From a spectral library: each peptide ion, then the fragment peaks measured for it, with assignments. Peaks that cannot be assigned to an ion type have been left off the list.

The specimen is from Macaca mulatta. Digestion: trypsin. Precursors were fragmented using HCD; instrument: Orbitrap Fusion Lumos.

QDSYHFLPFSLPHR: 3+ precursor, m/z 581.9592
173.1284;10.4 [SL-CO internal]
175.1189;24.1 [y1]
201.1237;9.9 [SL internal]
205.1192;20.5 [y3(2+)]
217.1334;20.4 [PF-CO internal]
235.1196;9.5 [PH internal]
244.0947;7.8 [b2]
245.1286;8.0 [PF internal]
307.1216;14.4 [b5-H2O(2+)]
314.1476;12.1 [PFS-H2O internal]
332.1620;11.8 [PFS internal]
380.6584;21.3 [b6-H2O(2+)]
389.6610;13.2 [b6(2+)]
392.2080;10.5 [y3-NH3]
409.2323;90.5 [y3]
427.2401;28.8 [y7(2+)]
522.3148;13.0 [y4]
609.3488;60.4 [y5]
613.2336;13.1 [b5-H2O]
614.2239;21.9 [b5-NH3]
631.2548;12.5 [b5]
756.4112;27.1 [y6]
760.3098;8.8 [b6-H2O]
761.2924;31.2 [b6-NH3]
778.3134;19.9 [b6]
853.4692;100.0 [y7]
874.3759;48.7 [b7-NH3]
891.3967;22.4 [b7]
Confidence in the match: very high